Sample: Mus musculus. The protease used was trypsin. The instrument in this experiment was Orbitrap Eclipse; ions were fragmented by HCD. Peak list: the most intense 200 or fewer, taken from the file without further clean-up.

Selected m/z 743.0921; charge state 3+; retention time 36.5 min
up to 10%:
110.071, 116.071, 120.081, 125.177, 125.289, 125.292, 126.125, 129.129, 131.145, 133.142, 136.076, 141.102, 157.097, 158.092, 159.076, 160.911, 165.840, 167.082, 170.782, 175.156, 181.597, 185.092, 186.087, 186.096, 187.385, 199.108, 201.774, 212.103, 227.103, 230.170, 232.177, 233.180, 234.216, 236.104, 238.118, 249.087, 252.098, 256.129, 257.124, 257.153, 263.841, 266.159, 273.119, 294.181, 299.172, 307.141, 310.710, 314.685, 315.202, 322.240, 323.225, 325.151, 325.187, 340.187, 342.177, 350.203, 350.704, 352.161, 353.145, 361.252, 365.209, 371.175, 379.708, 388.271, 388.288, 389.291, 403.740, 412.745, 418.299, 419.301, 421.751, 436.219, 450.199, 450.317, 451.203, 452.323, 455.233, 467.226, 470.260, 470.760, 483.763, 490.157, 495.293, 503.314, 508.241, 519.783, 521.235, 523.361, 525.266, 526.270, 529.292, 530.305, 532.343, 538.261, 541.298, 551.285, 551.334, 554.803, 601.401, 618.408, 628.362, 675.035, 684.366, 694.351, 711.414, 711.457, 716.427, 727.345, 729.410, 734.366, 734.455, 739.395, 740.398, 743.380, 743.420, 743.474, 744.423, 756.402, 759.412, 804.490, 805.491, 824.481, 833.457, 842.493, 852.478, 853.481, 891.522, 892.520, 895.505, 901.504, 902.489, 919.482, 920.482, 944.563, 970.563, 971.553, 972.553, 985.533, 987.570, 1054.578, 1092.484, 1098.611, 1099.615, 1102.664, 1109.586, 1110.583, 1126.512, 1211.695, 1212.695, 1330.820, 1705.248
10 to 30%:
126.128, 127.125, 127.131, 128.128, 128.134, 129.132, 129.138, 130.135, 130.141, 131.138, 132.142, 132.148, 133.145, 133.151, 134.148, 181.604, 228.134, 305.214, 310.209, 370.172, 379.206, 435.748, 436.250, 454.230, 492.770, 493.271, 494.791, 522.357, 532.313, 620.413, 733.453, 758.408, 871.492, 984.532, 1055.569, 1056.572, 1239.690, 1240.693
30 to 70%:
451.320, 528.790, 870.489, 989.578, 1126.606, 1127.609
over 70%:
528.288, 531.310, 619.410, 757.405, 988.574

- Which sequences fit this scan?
  - [TMTpro]-PEPELNAAIPSANPAK[TMTpro]: very strong

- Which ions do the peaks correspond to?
  m/z 126.125: reporter ion
m/z 126.128: reporter ion
m/z 127.125: reporter ion
m/z 127.131: reporter ion
m/z 128.128: reporter ion
m/z 128.134: reporter ion
m/z 129.129: reporter ion
m/z 129.132: reporter ion
m/z 129.138: reporter ion
m/z 130.135: reporter ion
m/z 130.141: reporter ion
m/z 131.138: reporter ion
m/z 131.145: reporter ion
m/z 132.142: reporter ion
m/z 132.148: reporter ion
m/z 133.142: reporter ion
m/z 133.145: reporter ion
m/z 133.151: reporter ion
m/z 134.148: reporter ion
m/z 157.097: int. PS-CO
m/z 158.092: int. NA-CO
m/z 159.076: int. SA
m/z 167.082: int. PS-H2O
m/z 185.092: int. PS
m/z 186.087: int. NA
m/z 186.096: int. PS M+1
m/z 199.108: int. EP-CO
m/z 212.103: int. NP
m/z 227.103: int. EP
m/z 228.134: int. LN
m/z 238.118: int. PSA-H2O
m/z 256.129: int. PSA
m/z 257.124: int. NAA
m/z 273.119: int. SAN
m/z 299.172: int. LNA
m/z 305.214: cleaved tag
m/z 310.209: y(3)++
m/z 310.710: y(3)++ M+1
m/z 340.187: int. PEL
m/z 370.172: int. PSAN
m/z 371.175: int. PSAN M+1
m/z 451.320: y(1)
m/z 452.323: y(1) M+1
m/z 454.230: int. PELN
m/z 455.233: int. PELN M+1
m/z 467.226: int. PSANP
m/z 494.791: y(7)++
m/z 495.293: y(7)++ M+1
m/z 503.314: a(2)
m/z 522.357: y(2)
m/z 523.361: y(2) M+1
m/z 525.266: int. PELNA
m/z 526.270: int. PELNA M+1
m/z 531.310: b(2)
m/z 532.313: b(2) M+1
m/z 538.261: int. PSANPA
m/z 551.334: y(8)++
m/z 601.401: y(3)-H2O
m/z 619.410: y(3)
m/z 620.413: y(3) M+1
m/z 628.362: b(3)
m/z 716.427: y(4)-NH3
m/z 729.410: a(4)
m/z 733.453: y(4)
m/z 734.455: y(4) M+1
m/z 739.395: b(4)-H2O
m/z 740.398: b(4)-H2O M+1
m/z 757.405: b(4)
m/z 758.408: b(4) M+1
m/z 759.412: b(4) M+2
m/z 804.490: y(5)
m/z 805.491: y(5) M+1
m/z 842.493: a(5)
m/z 852.478: b(5)-H2O
m/z 853.481: b(5)-H2O M+1
m/z 870.489: b(5)
m/z 871.492: b(5) M+1
m/z 891.522: y(6)
m/z 892.520: y(6) M+1
m/z 970.563: y(7)-H2O
m/z 971.553: y(7)-NH3
m/z 972.553: y(7)-NH3 M+1
m/z 984.532: b(6)
m/z 985.533: b(6) M+1
m/z 988.574: y(7)
m/z 989.578: y(7) M+1
m/z 1055.569: b(7)
m/z 1056.572: b(7) M+1
m/z 1098.611: a(8)
m/z 1099.615: a(8) M+1
m/z 1109.586: b(8)-NH3
m/z 1110.583: b(8)-NH3 M+1
m/z 1126.606: b(8)
m/z 1127.609: b(8) M+1
m/z 1211.695: a(9)
m/z 1212.695: a(9) M+1
m/z 1239.690: b(9)
m/z 1240.693: b(9) M+1

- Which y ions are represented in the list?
  y1, y2, y3, y4, y5, y6, y7 and y8.

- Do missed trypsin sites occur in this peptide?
  Count: 0.

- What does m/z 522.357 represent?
  The ion at m/z 522.357 is y(2), corresponding to the last 2 residues (AK), charge 1+.

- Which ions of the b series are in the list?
  b2, b3, b4, b5, b6, b7, b8 and b9.